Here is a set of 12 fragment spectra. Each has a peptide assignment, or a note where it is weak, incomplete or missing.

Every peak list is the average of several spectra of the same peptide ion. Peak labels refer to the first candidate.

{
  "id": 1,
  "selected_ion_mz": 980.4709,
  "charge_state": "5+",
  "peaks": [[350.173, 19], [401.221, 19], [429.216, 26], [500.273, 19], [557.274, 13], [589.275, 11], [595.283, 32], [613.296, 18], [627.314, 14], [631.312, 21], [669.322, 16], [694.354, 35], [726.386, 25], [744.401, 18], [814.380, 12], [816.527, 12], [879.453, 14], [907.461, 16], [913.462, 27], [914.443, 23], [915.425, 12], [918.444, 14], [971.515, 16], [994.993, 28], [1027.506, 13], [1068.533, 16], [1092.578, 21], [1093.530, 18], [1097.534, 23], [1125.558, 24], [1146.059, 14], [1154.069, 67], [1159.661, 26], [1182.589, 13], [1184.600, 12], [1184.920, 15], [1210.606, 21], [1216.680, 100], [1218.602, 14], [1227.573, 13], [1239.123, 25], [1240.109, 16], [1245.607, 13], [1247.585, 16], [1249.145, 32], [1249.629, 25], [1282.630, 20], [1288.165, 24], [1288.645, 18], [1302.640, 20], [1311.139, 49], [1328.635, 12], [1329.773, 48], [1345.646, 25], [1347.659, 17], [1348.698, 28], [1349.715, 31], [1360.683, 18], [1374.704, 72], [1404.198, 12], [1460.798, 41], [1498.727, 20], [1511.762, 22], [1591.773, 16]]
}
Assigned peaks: 595.283 is y5, 694.354 is y6 +V, 907.461 is y8 +NV, 1093.530 is y10 +AD, 1374.704 is y13 +PAL, 1511.762 is y14 +H, 913.462 is y17^2 +SNL, 994.993 is y18^2 +Y, 1068.533 is y19^2 +F, 1498.727 is y29^2, 1591.773 is y30^2 +W, 1184.920 is y34^3, 1218.602 is y35^3 +T, 429.216 is b4, 627.314 is b6 +PT, 726.386 is b7 +V, 1245.607 is b11, 1146.059 is y21-NH3^2, 1302.640 is y25-H2O^2, 1227.573 is b11-H2O, 1328.635 is b12-H2O, 401.221 is a4, 557.274 is internal-PTTAW
Match: MSPLPTVEN[+0.9840]QFTPTTAWSTSVGSGIGN[+0.9840]FYSNLHPALADNVVYAADR
ID confidence: 65%
Also possible: MSPLPTVEN[+0.9840]Q[+0.9840]FTPTTAWSTSVGSGIGNFYSNLHPALADNVVYAADR - 20%

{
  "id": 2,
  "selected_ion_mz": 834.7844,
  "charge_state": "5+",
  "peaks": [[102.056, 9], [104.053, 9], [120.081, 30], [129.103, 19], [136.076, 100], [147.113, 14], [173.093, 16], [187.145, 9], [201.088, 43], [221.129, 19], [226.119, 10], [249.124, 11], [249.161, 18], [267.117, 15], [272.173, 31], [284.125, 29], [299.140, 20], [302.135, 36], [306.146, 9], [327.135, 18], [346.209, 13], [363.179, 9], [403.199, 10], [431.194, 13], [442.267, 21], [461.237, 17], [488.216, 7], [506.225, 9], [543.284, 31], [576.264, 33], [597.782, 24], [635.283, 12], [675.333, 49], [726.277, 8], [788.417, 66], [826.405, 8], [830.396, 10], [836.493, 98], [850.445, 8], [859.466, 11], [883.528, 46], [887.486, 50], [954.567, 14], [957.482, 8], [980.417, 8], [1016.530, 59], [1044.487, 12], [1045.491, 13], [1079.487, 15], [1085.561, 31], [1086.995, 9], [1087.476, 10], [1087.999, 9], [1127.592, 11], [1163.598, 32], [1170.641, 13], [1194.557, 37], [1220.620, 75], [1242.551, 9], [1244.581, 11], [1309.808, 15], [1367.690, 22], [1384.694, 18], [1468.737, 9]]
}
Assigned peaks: 147.113 is y1 +K, 859.466 is y8, 1085.561 is y10 +PE, 543.284 is y10^2, 1384.694 is y13 +PAM, 1194.557 is y21^2, 830.396 is y22^3 +T, 980.417 is b8, 1079.487 is b9 +V, 1242.551 is b10 +Y, 129.103 is y1-H2O, 267.117 is a2, 284.125 is internal-PEG, 506.225 is internal-ENVY, 102.056 is imm E, 104.053 is imm M, 136.076 is imm Y
Match: MYGEKQENVYYYITTLNEN[+0.9840]YHMPAMPEGAEEGIRK
ID confidence: 50%
Also possible: MYGEKQENVYYYITTLN[+0.9840]ENYHMPAMPEGAEEGIRK - 40%

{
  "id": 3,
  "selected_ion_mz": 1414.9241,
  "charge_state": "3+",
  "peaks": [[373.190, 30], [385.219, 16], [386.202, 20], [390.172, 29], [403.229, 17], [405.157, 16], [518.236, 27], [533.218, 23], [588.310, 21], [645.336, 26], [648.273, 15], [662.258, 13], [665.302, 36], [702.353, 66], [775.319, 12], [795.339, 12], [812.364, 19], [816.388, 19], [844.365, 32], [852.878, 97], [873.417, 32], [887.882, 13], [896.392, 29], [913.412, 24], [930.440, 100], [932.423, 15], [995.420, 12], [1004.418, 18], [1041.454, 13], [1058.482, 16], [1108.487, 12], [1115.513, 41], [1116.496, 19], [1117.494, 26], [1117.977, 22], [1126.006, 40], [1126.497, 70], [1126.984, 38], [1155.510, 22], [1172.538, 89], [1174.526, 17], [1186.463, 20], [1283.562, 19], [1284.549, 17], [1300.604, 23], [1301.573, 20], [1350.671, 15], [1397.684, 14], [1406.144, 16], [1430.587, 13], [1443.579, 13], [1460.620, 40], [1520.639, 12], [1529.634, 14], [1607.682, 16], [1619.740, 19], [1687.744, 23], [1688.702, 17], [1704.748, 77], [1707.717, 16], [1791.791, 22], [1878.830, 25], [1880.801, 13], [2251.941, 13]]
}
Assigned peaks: 403.229 is y3 +QQK, 588.310 is y5 +GQ, 645.336 is y6 +G, 702.353 is y7 +G, 816.388 is y8 +N, 873.417 is y9 +G, 930.440 is y10 +G, 1058.482 is y11 +Q, 1115.513 is y12 +G, 1172.538 is y13 +G, 1300.604 is y14 +Q, 1460.620 is y15 +C[+57.0215], 1607.682 is y16 +F, 1704.748 is y17 +P, 852.878 is y17^2, 1791.791 is y18 +S, 896.392 is y18^2, 1878.830 is y19 +S, 1004.418 is y20^2 +Q[+0.9840], 2251.941 is y22 +PF, 1126.497 is y22^2, 1687.744 is y32^2, 390.172 is b3 +NFQ, 518.236 is b4 +Q, 665.302 is b5 +F, 812.364 is b6 +F, 1186.463 is b10, 1283.562 is b11 +P, 1430.587 is b12 +F, 385.219 is y3-H2O, 386.202 is y3-NH3, 913.412 is y10-NH3, 1041.454 is y11-NH3, 1155.510 is y13-NH3, 1443.579 is y15-NH3, 844.365 is y17-NH3^2, 887.882 is y18-NH3^2, 995.420 is y20-H2O^2, 1117.494 is y22-H2O^2, 1117.977 is y22-NH3^2, 1520.639 is y29-NH3^2, 1707.717 is y33-NH3^2, 648.273 is b5-NH3, 795.339 is b6-NH3, 405.157 is internal-PFC[+57.0215], 533.218 is internal-PFC[+57.0215]Q, 662.258 is internal-PFC[+57.0215]QE, 1126.984 is y22^2 13C, 1284.549 is b11 13C
Match: NFQQFFGDDSPFC[+57.0215]QEGSPFQ[+0.9840]SSPFC[+57.0215]QGGQGGNGGGQQQK
ID confidence: 55%
Also possible: NFQQFFGDDSPFC[+57.0215]Q[+0.9840]EGSPFQSSPFC[+57.0215]QGGQGGNGGGQQQK - 40%

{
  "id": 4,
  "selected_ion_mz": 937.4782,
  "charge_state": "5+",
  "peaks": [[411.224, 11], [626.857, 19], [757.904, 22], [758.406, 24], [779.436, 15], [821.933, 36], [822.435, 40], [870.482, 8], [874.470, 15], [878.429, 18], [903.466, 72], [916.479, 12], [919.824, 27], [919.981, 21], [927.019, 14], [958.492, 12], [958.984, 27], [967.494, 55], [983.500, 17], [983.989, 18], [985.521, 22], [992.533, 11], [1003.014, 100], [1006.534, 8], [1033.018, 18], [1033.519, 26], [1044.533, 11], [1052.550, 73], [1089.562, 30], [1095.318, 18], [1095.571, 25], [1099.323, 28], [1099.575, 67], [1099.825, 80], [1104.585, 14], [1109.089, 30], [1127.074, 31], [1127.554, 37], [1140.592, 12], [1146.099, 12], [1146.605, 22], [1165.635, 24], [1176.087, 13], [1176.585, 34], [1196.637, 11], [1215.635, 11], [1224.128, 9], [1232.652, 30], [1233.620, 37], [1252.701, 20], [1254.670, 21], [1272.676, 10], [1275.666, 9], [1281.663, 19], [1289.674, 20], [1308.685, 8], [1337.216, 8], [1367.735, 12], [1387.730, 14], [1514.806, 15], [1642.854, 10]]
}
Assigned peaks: 411.224 is y3 +YTK, 779.436 is y7, 1252.701 is y11, 626.857 is y11^2, 1367.735 is y12 +D, 1514.806 is y13 +F, 757.904 is y13^2, 1642.854 is y14 +Q, 821.933 is y14^2, 903.466 is y15^2 +Y, 967.494 is y16^2 +Q, 1003.014 is y17^2 +A, 1052.550 is y18^2 +V, 1109.089 is y19^2 +L, 1165.635 is y20^2 +L, 1272.676 is y22^2 +DV, 1281.663 is y34^3, 1089.562 is b10, 958.492 is y16-H2O^2, 958.984 is y16-NH3^2, 758.406 is y13^2 13C, 822.435 is y14^2 13C
Match: N[+0.9840]ATPITNKFTN[+0.9840]TSGFAN[+0.9840]KTQDVLLVAQYQFDFGLRPSIAYTK
ID confidence: 45%
Also possible: NATPITN[+0.9840]KFTN[+0.9840]TSGFAN[+0.9840]KTQDVLLVAQYQFDFGLRPSIAYTK - 20%; N[+0.9840]ATPITN[+0.9840]KFTN[+0.9840]TSGFANKTQDVLLVAQYQFDFGLRPSIAYTK - 10%; N[+0.9840]ATPITN[+0.9840]KFTNTSGFAN[+0.9840]KTQDVLLVAQYQFDFGLRPSIAYTK - 10%

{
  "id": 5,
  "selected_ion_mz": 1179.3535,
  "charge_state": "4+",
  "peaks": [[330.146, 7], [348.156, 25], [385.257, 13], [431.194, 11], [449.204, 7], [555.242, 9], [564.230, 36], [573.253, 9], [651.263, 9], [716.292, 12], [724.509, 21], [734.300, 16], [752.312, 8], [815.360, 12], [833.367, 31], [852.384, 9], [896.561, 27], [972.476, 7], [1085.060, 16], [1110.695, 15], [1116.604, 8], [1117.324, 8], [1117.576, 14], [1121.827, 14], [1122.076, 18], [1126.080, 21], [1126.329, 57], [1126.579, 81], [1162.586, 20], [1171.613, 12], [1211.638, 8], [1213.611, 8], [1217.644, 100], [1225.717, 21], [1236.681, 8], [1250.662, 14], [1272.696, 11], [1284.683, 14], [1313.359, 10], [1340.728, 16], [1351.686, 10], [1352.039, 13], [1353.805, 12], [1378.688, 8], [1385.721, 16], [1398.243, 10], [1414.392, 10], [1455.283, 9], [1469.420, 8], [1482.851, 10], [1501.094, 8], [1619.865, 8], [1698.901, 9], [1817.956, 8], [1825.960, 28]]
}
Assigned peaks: 385.257 is y3 +LPR, 724.509 is y6 +III, 896.561 is y8 +GD, 1110.695 is y10 +TI, 1225.717 is y11 +D, 1353.805 is y12 +K, 1482.851 is y13 +E, 1236.681 is y21^2, 1340.728 is y23^2 +HA, 1398.243 is y24^2 +D, 1825.960 is y33^2, 1217.644 is y33^3, 1250.662 is y34^3 +V, 1313.359 is y36^3 +ST, 1351.686 is y37^3 +D, 1414.392 is y39^3 +ST, 1501.094 is y41^3 +PY, 1126.080 is y41^4, 1171.613 is y20-NH3^2, 330.146 is internal-PYS-H2O, 348.156 is internal-PYS, 449.204 is internal-PYST, 564.230 is internal-PYSTD, 651.263 is internal-PYSTDS, 1126.329 is y41^4 13C, 1126.579 is y41^4 13C2, 1352.039 is y37^3 13C
Match: NVPYSTDSTVPSASASELIDHALQMNKFEVEKDTIGDIIILPR
ID confidence: 90%

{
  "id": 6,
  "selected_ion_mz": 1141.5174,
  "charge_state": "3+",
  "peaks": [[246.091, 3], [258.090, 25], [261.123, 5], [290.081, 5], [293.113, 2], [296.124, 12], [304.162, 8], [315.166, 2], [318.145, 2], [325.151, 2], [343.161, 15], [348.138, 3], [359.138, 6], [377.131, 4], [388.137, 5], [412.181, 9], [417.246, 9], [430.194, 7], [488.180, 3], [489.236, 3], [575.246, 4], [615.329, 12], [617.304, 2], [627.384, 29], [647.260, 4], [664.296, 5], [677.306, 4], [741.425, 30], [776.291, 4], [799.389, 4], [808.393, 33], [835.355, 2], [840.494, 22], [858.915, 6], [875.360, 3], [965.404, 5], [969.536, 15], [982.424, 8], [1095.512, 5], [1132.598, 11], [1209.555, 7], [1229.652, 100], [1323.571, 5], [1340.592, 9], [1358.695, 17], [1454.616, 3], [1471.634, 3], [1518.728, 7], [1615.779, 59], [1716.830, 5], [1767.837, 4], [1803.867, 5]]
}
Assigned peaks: 304.162 is y2 +ER, 417.246 is y3 +L, 627.384 is y5 +PI, 741.425 is y6 +N, 840.494 is y7 +V, 969.536 is y8 +E, 1132.598 is y9 +Y, 1229.652 is y10 +P, 615.329 is y10^2, 1358.695 is y11 +E, 1518.728 is y12 +C[+57.0215], 1615.779 is y13 +P, 808.393 is y13^2, 1716.830 is y14 +T, 858.915 is y14^2, 1803.867 is y15 +S, 343.161 is b3 +NDL, 430.194 is b4 +S, 664.296 is b6 +YA, 835.355 is b8 +GN, 982.424 is b9 +F, 1095.512 is b10 +L, 799.389 is y13-H2O^2, 325.151 is b3-H2O, 412.181 is b4-H2O, 575.246 is b5-H2O, 965.404 is b9-NH3, 1323.571 is b12-H2O, 1454.616 is b13-H2O, 315.166 is a3, 258.090 is internal-PC[+57.0215], 261.123 is internal-PY, 290.081 is internal-C[+57.0215]E, 293.113 is internal-YE, 359.138 is internal-TPC[+57.0215], 488.180 is internal-TPC[+57.0215]E, 489.236 is internal-PYEV, 776.291 is internal-PC[+57.0215]EPYE
Match: NDLSYAGNFLN[+0.9840]MMFSTPC[+57.0215]EPYEVNPILER
ID confidence: 99%

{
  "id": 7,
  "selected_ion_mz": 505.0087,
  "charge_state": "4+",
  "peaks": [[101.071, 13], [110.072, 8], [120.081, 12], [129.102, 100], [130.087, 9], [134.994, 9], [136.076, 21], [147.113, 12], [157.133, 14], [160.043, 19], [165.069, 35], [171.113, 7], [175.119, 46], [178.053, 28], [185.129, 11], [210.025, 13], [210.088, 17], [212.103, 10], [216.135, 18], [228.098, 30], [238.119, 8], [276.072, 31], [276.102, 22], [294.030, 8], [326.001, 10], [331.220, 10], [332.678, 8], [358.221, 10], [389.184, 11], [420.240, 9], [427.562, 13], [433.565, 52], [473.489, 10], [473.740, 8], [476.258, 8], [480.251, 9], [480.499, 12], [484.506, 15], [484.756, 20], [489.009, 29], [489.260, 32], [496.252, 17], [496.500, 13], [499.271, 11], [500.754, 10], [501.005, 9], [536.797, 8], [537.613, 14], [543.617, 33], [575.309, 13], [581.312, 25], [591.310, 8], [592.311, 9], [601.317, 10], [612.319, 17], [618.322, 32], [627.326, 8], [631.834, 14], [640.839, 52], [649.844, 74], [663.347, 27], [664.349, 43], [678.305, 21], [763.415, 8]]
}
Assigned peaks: 175.119 is y1 +R, 331.220 is y2 +R, 358.221 is y5^2 +RLD, 536.797 is y8^2 +ELD, 601.317 is y9^2 +E, 649.844 is y10^2 +P, 433.565 is y10^3, 543.617 is y13^3 +DSK, 581.312 is y14^3 +I, 276.102 is b2 +M[+15.9949]Q, 389.184 is b3 +I, 592.311 is y9-H2O^2, 640.839 is y10-H2O^2, 212.103 is b2-CH4SO, 489.009 is parent-CH4SO^4, 500.754 is parent-NH3^4, 101.071 is imm Q, 489.260 is parent-CH4SO^4 13C, 501.005 is parent-NH3^4 13C
Match: M[+15.9949]QIDSKPEELDRLDRR
ID confidence: 99%

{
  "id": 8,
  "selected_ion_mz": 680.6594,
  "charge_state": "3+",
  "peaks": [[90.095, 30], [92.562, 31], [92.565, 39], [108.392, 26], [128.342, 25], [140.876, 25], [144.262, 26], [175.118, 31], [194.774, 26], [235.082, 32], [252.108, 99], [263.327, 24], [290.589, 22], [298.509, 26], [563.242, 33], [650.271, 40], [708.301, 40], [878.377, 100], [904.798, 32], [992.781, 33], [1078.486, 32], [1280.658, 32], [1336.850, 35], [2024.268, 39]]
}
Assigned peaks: 175.118 is y1 +R, 563.242 is y5, 650.271 is y6 +S, 878.377 is y8 +DI, 252.108 is b2 +NH, 708.301 is b7, 235.082 is b2-NH3
Match: NHLN[+0.9840]GNGVEIIDISPMGCR
ID confidence: 50%
Also possible: NHLNGN[+0.9840]GVEIIDISPMGCR - 40%

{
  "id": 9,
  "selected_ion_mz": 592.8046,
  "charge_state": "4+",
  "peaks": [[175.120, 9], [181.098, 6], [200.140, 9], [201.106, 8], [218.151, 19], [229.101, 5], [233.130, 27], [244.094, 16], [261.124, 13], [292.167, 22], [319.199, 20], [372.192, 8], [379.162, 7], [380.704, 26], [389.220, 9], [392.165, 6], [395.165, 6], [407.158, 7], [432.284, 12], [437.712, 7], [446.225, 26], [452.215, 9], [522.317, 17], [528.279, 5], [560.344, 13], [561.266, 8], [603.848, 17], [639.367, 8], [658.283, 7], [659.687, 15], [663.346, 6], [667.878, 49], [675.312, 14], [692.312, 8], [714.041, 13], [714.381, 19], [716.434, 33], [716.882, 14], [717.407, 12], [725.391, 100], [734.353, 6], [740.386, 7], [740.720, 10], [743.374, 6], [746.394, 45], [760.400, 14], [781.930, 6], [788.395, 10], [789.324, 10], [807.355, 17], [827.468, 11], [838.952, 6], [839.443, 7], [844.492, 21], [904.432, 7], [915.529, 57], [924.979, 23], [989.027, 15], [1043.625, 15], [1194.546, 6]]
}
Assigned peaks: 218.151 is y2 +AK, 319.199 is y3 +T, 432.284 is y4 +L, 560.344 is y5 +Q, 716.434 is y7 +GV, 844.492 is y8 +Q, 915.529 is y9 +A, 1043.625 is y10 +K, 522.317 is y10^2, 603.848 is y11^2 +Y, 639.367 is y12^2 +A, 667.878 is y13^2 +G, 725.391 is y14^2 +N[+0.9840], 781.930 is y15^2 +I, 838.952 is y16^2 +N, 924.979 is y18^2 +GD, 989.027 is y19^2 +K, 659.687 is y19^3, 714.041 is y20^3 +Y, 746.394 is y21^3 +P, 229.101 is b2 +MP, 392.165 is b3 +Y, 692.312 is b6 +KGD, 200.140 is y2-H2O, 827.468 is y8-NH3, 716.882 is y14-NH3^2, 789.324 is b7-NH3, 395.165 is b7-NH3^2, 201.106 is a2, 233.130 is internal-PY-CO, 244.094 is internal-N[+0.9840]GA, 261.124 is internal-PY, 292.167 is internal-YK, 389.220 is internal-PYK, 407.158 is internal-N[+0.9840]GAY, 561.266 is internal-PYKGD, 675.312 is internal-PYKGDN, 714.381 is y20^3 13C, 839.443 is y16^2 13C
Match: MPYKGDNIN[+0.9840]GAYKAQGVQLTAK
ID confidence: 98%

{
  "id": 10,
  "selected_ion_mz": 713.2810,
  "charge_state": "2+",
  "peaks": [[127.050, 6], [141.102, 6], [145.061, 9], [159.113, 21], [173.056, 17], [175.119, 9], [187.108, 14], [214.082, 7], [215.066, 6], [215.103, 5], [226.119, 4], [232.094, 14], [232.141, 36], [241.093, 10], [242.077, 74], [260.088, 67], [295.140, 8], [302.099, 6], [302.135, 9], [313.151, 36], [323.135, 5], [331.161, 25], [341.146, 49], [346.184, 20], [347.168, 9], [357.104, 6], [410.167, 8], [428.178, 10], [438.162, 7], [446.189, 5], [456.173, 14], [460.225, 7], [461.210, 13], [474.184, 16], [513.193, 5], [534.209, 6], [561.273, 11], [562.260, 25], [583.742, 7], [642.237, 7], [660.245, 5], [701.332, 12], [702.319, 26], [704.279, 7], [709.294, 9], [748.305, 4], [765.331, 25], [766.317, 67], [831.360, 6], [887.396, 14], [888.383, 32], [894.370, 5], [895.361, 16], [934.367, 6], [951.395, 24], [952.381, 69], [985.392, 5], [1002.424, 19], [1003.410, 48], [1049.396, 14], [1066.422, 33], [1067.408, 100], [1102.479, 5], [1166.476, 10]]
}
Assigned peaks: 175.119 is y1 +R, 232.141 is y2 +G, 347.168 is y3 +N[+0.9840], 461.210 is y4 +N, 562.260 is y5 +T, 709.294 is y6 +M[+15.9949], 766.317 is y7 +G, 895.361 is y8 +E, 952.381 is y9 +G, 1067.408 is y10 +D, 534.209 is y10^2, 1166.476 is y11 +V, 583.742 is y11^2, 173.056 is b2 +N[+0.9840]G, 260.088 is b3 +S, 474.184 is b5 +VD, 660.245 is b7 +GE, 702.319 is y7-CH4SO, 748.305 is y7-H2O, 831.360 is y8-CH4SO, 888.383 is y9-CH4SO, 934.367 is y9-H2O, 1003.410 is y10-CH4SO, 1049.396 is y10-H2O, 1102.479 is y11-CH4SO, 242.077 is b3-H2O, 341.146 is b4-H2O, 456.173 is b5-H2O, 513.193 is b6-H2O, 642.237 is b7-H2O, 145.061 is a2, 232.094 is a3, 446.189 is a5, 704.279 is parent-H2O^2, 159.113 is internal-SV-CO, 187.108 is internal-SV, 215.103 is internal-VD, 302.099 is internal-DGE, 302.135 is internal-SVD
Match: N[+0.9840]GSVDGEGM[+15.9949]TNN[+0.9840]GR
ID confidence: 95%

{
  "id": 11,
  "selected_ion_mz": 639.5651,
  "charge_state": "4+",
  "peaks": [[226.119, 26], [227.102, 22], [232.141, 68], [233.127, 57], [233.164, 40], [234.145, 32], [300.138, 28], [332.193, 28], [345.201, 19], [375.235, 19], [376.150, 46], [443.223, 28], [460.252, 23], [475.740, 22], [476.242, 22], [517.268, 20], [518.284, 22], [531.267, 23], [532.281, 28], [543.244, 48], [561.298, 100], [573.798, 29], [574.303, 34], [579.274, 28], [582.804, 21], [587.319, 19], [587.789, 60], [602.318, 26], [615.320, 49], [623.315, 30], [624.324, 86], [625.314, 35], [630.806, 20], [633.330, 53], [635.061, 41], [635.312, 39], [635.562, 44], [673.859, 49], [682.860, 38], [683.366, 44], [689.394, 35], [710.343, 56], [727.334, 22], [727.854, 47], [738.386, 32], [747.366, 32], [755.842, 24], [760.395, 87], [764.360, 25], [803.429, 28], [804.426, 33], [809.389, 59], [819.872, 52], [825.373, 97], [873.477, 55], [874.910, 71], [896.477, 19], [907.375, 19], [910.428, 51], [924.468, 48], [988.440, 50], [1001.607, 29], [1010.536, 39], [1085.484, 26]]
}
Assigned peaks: 375.235 is y3 +SIR, 561.298 is y5 +GE, 689.394 is y6 +K, 345.201 is y6^2, 804.426 is y7 +N[+0.9840], 738.386 is b6, 924.468 is b7 +W, 531.267 is b8^2 +H, 727.334 is b11^2 +NYN[+0.9840], 755.842 is b12^2 +G, 819.872 is b13^2 +Q, 896.477 is a7, 635.061 is parent-H2O^4, 635.312 is parent-NH3^4, 635.562 is parent-NH3^4 13C
Match: NQRPELWHNYN[+0.9840]GQIN[+0.9840]KGESIR
ID confidence: 75%
Also possible: NQRPELWHN[+0.9840]YNGQIN[+0.9840]KGESIR - 25%

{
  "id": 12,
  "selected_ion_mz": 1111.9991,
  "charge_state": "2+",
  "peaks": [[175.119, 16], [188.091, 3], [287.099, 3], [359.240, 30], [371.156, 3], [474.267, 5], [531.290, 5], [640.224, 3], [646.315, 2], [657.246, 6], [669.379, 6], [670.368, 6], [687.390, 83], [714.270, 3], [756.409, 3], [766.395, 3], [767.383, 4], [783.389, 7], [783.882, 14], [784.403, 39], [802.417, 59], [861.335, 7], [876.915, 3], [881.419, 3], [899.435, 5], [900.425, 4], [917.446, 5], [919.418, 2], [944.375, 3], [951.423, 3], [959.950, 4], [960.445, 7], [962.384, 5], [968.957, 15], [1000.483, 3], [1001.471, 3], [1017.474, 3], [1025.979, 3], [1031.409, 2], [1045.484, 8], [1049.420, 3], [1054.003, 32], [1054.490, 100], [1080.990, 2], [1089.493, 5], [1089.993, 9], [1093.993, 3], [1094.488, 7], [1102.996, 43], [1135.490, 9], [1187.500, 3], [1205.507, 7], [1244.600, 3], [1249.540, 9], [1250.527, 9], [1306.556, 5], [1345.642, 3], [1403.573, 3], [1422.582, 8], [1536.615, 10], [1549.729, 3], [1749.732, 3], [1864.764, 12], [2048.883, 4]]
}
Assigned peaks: 175.119 is y1 +R, 359.240 is y3 +AL, 474.267 is y4 +D, 687.390 is y6 +GR, 802.417 is y7 +N[+0.9840], 917.446 is y8 +N[+0.9840], 783.882 is y15^2, 876.915 is y17^2 +GE, 968.957 is y19^2 +PS, 1025.979 is y20^2 +N, 1054.490 is y21^2 +G, 287.099 is b3 +N[+0.9840]GN, 657.246 is b7, 714.270 is b8 +G, 861.335 is b9 +F, 962.384 is b10 +T, 1049.420 is b11 +S, 1205.507 is b13 +GV, 1306.556 is b14 +T, 1536.615 is b16 +N[+0.9840]N[+0.9840], 1749.732 is b18 +GR, 1864.764 is b19 +D, 2048.883 is b21 +AL, 669.379 is y6-H2O, 670.368 is y6-NH3, 784.403 is y7-H2O, 899.435 is y8-H2O, 900.425 is y8-NH3, 1000.483 is y9-H2O, 1001.471 is y9-NH3, 1244.600 is y12-NH3, 1345.642 is y13-NH3, 1549.729 is y15-NH3, 959.950 is y19-H2O^2, 960.445 is y19-NH3^2, 1017.474 is y20-NH3^2, 1045.484 is y21-H2O^2, 640.224 is b7-NH3, 944.375 is b10-H2O, 1031.409 is b11-H2O, 1187.500 is b13-H2O, 1403.573 is b15-H2O, 1102.996 is parent-H2O^2, 371.156 is internal-PSGE
Match: N[+0.9840]GNPSGEGFTSGVTN[+0.9840]N[+0.9840]GRDALR
ID confidence: 99%

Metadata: Sample origin: Escherichia coli. Fragmentation = HCD.